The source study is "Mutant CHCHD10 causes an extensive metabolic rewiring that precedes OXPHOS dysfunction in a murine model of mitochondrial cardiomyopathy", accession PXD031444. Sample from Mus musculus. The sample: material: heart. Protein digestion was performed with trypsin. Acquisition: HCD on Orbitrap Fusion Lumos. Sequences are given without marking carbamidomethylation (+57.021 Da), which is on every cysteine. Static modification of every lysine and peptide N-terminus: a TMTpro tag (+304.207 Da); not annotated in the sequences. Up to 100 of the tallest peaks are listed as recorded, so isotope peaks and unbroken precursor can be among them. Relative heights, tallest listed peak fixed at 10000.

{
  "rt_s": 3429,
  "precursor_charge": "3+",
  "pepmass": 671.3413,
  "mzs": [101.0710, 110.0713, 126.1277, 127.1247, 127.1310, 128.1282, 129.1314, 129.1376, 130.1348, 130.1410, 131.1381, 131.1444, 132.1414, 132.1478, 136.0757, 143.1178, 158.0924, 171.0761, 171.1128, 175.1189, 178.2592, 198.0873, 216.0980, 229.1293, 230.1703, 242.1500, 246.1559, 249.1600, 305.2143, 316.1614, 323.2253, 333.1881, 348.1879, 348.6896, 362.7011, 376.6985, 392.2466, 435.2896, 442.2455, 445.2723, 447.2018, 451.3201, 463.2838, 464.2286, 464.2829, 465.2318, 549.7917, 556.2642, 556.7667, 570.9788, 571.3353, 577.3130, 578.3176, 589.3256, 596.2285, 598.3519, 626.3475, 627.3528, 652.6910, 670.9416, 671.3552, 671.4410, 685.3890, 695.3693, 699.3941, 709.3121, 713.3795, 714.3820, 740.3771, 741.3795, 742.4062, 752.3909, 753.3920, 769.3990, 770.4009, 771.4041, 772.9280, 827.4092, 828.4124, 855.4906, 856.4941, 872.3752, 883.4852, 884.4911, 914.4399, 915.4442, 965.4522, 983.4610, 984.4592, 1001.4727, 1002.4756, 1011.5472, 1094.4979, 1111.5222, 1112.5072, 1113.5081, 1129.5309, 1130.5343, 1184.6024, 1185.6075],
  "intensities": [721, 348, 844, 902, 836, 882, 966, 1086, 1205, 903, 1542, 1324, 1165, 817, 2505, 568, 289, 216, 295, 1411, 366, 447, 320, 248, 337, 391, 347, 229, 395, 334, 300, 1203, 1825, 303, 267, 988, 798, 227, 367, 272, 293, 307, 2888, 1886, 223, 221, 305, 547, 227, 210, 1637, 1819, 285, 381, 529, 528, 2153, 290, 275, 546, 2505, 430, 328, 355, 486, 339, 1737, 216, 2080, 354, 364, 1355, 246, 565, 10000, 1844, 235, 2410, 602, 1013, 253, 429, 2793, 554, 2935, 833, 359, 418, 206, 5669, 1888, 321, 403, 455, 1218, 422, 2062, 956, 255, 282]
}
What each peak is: y1 +R at 175.1189, y2 +A at 246.1559, y3 +S at 333.1881, y4 +M at 464.2286, y5 +L at 577.3130, y6 +Y at 740.3771, y7 +S at 827.4092, y8 +S at 914.4399, y9 +S at 1001.4727, y10 +Q at 1129.5309, b1 +S at 392.2466, b2 +A at 463.2838, b3 +Y at 626.3475, b4 +S at 713.3795, b5 +G at 770.4009, b6 +L at 883.4852, b7 +Q at 1011.5472, b9 +SS at 1185.6075, y1-17 at 158.0924, y2-17 at 229.1293, y3-17 at 316.1614, y4-17 at 447.2018, y9-18 at 983.4610, y10-18 at 1111.5222, y10-17 at 1112.5072, y10-18(2+) at 556.2642, b2-18 at 445.2723, b4-18 at 695.3693, b5-18 at 752.3909, a2 at 435.2896, a3 at 598.3519, a4 at 685.3890, a5 at 742.4062, a6 at 855.4906, int. GL-28 at 143.1178, int. GL at 171.1128, int. QS-18 at 198.0873, int. QS at 216.0980, int. LQ at 242.1500, imm Q at 101.0710, imm Y at 136.0757, whole tag at 305.2143, reporter at 126.1277, reporter at 127.1247, reporter at 127.1310, reporter at 128.1282, reporter at 129.1314, reporter at 129.1376, reporter at 130.1348, reporter at 130.1410, reporter at 131.1381, reporter at 131.1444, reporter at 132.1414, reporter at 132.1478, b2 isotope at 464.2829, y4 isotope at 465.2318, y10-18(2+) isotope at 556.7667, y5 isotope at 578.3176, b3 isotope at 627.3528, b4 isotope at 714.3820, y6 isotope at 741.3795, b5-18 isotope at 753.3920, b5 isotope at 771.4041, y7 isotope at 828.4124, a6 isotope at 856.4941, b6 isotope at 884.4911, y8 isotope at 915.4442, y9-18 isotope at 984.4592, y9 isotope at 1002.4756, y10-17 isotope at 1113.5081, y10 isotope at 1130.5343
Possible sequences:
- SAYSGLQSSSYLMSAR (high)
Intensity explained: 83%
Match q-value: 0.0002
From protein: Neurofilament light polypeptide (Nefl, P08551)
Protein positions: 423-438
Measured neutral mass: 2011.002 Da